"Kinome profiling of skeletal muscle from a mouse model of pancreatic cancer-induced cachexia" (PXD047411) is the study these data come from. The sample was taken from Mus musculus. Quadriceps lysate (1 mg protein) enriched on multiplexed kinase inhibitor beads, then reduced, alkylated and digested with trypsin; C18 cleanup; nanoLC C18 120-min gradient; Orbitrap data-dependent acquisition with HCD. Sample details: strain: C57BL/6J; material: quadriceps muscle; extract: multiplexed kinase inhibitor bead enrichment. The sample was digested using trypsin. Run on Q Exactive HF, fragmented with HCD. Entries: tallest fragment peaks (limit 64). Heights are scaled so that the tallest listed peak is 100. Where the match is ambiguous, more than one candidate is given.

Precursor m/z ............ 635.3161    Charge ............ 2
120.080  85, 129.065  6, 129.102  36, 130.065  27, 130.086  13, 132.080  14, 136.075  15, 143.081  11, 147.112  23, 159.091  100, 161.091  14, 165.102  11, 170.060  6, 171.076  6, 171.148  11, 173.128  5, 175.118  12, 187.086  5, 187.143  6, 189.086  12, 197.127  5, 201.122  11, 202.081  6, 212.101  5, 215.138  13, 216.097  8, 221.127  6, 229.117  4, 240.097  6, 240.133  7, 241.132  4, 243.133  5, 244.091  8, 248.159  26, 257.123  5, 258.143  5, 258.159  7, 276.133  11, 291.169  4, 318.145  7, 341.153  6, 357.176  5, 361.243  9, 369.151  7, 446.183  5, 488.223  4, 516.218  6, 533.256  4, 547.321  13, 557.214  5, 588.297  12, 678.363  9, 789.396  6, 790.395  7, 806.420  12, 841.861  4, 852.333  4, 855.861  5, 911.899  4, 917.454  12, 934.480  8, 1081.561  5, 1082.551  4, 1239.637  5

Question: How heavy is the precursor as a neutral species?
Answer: With 1.00728 as the proton mass, (m/z − 1.00728) × 2 = 1268.618 Da.

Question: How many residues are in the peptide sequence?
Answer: It has 10 residues.

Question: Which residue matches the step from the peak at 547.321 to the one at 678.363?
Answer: A gap of 131.042 fits methionine (M), residue mass 131.040.

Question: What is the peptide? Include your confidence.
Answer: STFQQMWITK
Match probability: 99%

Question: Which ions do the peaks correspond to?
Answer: 120.08 (Imm-F); 129.10 (y1-H2O); 130.09 (y1-NH3); 147.11 (y1); 159.09 (Imm-W); 161.09 (a2); 171.08 (b2-H2O); 187.14 (int IT-CO); 189.09 (b2); 197.13 (int IT-H2O); 215.14 (int IT); 248.16 (y2); 257.12 (int QQ); 276.13 (int FQ); 318.15 (b3-H2O); 361.24 (y3); 446.18 (int QMW); 547.32 (y4); 678.36 (y5); 789.40 (y6-NH3); 806.42 (y6); 917.45 (y7-NH3); 934.48 (y7)

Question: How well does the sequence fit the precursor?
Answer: From the calculated m/z, 635.3184, an error of -3.7 ppm follows.

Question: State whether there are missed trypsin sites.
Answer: There are none.

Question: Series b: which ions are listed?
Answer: b2.